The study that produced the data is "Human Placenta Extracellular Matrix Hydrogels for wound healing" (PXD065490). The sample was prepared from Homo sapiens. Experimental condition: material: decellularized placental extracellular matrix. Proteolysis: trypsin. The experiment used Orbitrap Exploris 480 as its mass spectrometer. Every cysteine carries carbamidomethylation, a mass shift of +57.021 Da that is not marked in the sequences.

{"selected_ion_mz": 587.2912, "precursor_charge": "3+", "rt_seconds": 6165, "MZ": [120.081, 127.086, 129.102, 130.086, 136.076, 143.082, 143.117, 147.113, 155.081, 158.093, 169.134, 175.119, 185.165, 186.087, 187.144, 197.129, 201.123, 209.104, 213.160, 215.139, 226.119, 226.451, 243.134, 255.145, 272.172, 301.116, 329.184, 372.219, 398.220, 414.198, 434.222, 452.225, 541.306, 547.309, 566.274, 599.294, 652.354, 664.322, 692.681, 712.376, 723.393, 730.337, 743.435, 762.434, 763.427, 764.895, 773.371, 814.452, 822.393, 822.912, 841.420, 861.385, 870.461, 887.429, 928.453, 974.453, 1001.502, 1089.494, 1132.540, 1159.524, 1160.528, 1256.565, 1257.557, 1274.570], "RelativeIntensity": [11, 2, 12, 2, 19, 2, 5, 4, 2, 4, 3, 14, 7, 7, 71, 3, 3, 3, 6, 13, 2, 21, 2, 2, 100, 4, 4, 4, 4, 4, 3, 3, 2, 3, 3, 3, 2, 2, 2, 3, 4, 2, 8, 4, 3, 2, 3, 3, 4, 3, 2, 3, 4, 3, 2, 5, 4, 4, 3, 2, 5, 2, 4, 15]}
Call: TLNADLMMFAHKDPR, high
Monoisotopic mass: 1758.8545 Da
Precursor error: -1.6 ppm
Explained intensity: 57%
Cleavages seen: 9 of 14
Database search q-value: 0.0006
Protein match: Laminin subunit alpha-2 (LAMA2, P24043)
Organism: Homo sapiens
Order not fixed by the main ion series: T1-L2, A4-L6, H11-D13
Peak identities:
272.172: y2
187.144: a2
175.119: y1
215.139: b2
120.081: imm(F)
186.087: int(NA)
723.393: y6
158.093: y1-NH3
870.461: y7
1001.502: y8
414.198: int(LNAD)
329.184: b3
301.116: int(NAD)
773.371: y13²⁺
1132.540: y9
197.129: b2-H2O
209.104: int(AH)
452.225: int(AHKD)
255.145: y2-NH3
652.354: y5